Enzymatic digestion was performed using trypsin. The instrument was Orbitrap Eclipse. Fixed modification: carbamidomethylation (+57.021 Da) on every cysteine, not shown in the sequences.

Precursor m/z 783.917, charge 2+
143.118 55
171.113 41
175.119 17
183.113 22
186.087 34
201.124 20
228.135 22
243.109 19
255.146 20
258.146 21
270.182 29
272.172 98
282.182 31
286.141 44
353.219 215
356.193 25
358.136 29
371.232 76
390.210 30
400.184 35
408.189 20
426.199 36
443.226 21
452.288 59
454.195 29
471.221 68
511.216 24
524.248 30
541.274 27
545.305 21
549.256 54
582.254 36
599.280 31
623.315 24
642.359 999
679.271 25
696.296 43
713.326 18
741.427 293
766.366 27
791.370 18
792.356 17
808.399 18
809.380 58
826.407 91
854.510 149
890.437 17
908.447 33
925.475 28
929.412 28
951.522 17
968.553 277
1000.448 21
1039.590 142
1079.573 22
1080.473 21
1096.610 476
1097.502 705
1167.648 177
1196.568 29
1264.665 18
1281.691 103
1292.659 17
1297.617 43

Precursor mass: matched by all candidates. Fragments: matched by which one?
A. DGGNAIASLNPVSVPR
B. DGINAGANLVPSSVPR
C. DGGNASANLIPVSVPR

It's B: DGINAGANLVPSSVPR.

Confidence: 0.99
Matched peaks: 175.119 = y1, 272.172 = y2, 545.305 = y5, 642.359 = y6, 741.427 = y7, 854.510 = y8, 968.553 = y9, 1039.590 = y10, 1096.610 = y11, 1167.648 = y12, 1281.691 = y13, 286.141 = b3, 400.184 = b4, 471.221 = b5, 599.280 = b7, 713.326 = b8, 826.407 = b9, 925.475 = b10, 255.146 = y2-NH3, 951.522 = y9-NH3, 1264.665 = y13-NH3, 454.195 = b5-NH3, 511.216 = b6-NH3, 582.254 = b7-NH3, 696.296 = b8-NH3, 808.399 = b9-H2O, 809.380 = b9-NH3, 908.447 = b10-NH3, 258.146 = a3, 443.226 = a5, 143.118 = int. GI-CO, 171.113 = int. GI, 186.087 = int. NA, 228.135 = int. IN, 243.109 = int. NAG, 356.193 = int. GINA